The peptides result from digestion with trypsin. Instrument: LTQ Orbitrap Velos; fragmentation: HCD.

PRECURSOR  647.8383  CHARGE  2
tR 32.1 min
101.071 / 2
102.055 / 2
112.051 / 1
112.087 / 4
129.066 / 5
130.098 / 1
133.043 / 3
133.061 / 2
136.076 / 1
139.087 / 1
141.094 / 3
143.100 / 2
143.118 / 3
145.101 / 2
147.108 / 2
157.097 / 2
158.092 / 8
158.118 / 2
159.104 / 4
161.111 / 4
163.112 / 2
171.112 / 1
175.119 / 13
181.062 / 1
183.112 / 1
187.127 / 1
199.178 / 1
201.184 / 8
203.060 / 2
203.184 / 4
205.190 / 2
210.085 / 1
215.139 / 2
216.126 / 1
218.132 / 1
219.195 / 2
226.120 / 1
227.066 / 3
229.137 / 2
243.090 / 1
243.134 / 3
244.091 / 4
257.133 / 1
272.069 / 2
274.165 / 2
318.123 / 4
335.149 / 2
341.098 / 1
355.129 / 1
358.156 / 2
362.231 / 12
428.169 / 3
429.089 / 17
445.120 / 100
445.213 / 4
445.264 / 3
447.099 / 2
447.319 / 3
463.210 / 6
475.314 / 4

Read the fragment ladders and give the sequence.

Precursor m/z 647.8383 at 2+ works out to 1293.662 Da neutral mass.

y series, C-terminal residue first, counted from water plus a proton (19.018):
y1 175.119: +156.101 = R
y2 335.149: +160.030 = C(+57.02)
y3 463.210: +128.061 = Q
From the last y ion up to MH+: 831.46 = unidentified residues

b-ion ladder, read starting at the N-terminus, from a single proton (1.007):
b1 362.231: +361.224 = G with the terminal +304.21
b2 475.314: +113.083 = L/I

b 475.314 plus y 463.210 differs from the neutral mass plus two protons by 357.15 = unidentified residues

The steps fix (+304.21)-GL<gap 357.15>QC(+57.02)R, where a mass stands for residues that they leave open. L is written for L/I.

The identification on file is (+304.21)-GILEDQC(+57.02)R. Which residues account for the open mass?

357.15 Da is LED, whose residues add up to 357.154.
The peptide's calculated mass is 1293.665 Da.

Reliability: 99%
Peak annotations: Q immonium (101.071); E immonium (102.055); R-NH3 immonium (112.087); C(cam) immonium (133.043); y1-NH3 (158.092); y1 (175.119); y2-NH3 (318.123); y2 (335.149); b1 (362.231); a2 (447.319); y3 (463.210); b2 (475.314)